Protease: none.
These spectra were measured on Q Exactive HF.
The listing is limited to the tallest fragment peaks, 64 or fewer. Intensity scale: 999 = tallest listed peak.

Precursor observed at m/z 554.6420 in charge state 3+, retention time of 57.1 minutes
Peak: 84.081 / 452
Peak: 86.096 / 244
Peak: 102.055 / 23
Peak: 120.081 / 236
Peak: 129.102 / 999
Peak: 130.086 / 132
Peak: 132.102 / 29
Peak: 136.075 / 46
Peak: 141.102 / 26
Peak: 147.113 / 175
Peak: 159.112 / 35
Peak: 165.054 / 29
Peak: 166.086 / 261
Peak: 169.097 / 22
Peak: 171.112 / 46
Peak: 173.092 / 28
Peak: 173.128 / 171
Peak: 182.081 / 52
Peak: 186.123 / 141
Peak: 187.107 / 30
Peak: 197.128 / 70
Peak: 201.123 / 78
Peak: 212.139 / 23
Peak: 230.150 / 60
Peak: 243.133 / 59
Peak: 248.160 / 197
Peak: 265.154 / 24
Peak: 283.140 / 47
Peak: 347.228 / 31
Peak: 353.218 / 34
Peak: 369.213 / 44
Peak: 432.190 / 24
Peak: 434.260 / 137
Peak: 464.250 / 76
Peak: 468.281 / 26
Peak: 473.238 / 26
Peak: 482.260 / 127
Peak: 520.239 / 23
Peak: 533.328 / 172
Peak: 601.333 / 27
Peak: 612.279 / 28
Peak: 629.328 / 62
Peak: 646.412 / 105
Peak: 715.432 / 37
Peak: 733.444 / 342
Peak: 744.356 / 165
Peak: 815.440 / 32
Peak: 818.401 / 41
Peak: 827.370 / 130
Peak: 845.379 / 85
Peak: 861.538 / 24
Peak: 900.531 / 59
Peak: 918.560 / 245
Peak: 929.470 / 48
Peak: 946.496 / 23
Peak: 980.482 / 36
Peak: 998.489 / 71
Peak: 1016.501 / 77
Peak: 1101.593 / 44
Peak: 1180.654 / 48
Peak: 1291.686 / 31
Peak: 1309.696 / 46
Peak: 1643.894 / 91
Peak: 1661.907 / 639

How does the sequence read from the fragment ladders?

The neutral mass calculated from the precursor m/z 554.6420 and charge 3+ is 1660.904 Da.

y series read C-terminus first; origin at water plus a proton (19.018):
y1 147.113: +128.095 = K
y2 248.160: +101.047 = T
y3 347.228: +99.068 = V
y4 434.260: +87.032 = S
y5 533.328: +99.068 = V
y6 646.412: +113.084 = L/I
y7 733.444: +87.032 = S
y8 861.538: +128.094 = K
y9 918.560: +57.022 = G
y11 1180.654: +262.094 = a gap (could be D + F, or M + M, in either order)
y12 1309.696: +129.042 = E
Step from the last y ion to MH+: 352.22 = residues left unassigned

b series, read from the N-terminus, starting from a proton (1.007):
b 353.218: +352.211 = residues left unassigned
b 482.260: +129.042 = E
b 629.328: +147.068 = F
b 744.356: +115.028 = D
b 929.470: +185.114 = a gap (could be G + K, in either order)
b 1016.501: +87.031 = S

Combined: <352.211>EFDGKSLVSVTK. These steps give only the mass of each gap. Read L as L or I.

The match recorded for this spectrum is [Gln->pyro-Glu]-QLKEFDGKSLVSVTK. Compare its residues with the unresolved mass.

Gap 352.211 -> [Gln->pyro-Glu]-QLK (352.211)
The peptide's calculated mass is 1660.904 Da.

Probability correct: 99%
Ions assigned:
147.113  y1
248.160  y2
347.228  y3
434.260  y4
533.328  y5
646.412  y6
733.444  y7
861.538  y8
918.560  y9
1180.654  y11
1309.696  y12
353.218  b3
482.260  b4
629.328  b5
744.356  b6
929.470  b8
1016.501  b9
129.102  y1-H2O
130.086  y1-NH3
230.150  y2-H2O
715.432  y7-H2O
1291.686  y12-H2O
464.250  b4-H2O
998.489  b9-H2O
197.128  a2
601.333  a5
1661.907  parent
159.112  VS-CO internal
169.097  VS-H2O internal
173.128  SL-CO internal
186.123  GK internal
187.107  VS internal
201.123  SL internal
520.239  KEFD internal
84.081  immonium K-NH3
86.096  immonium L/I
102.055  immonium E
120.081  immonium F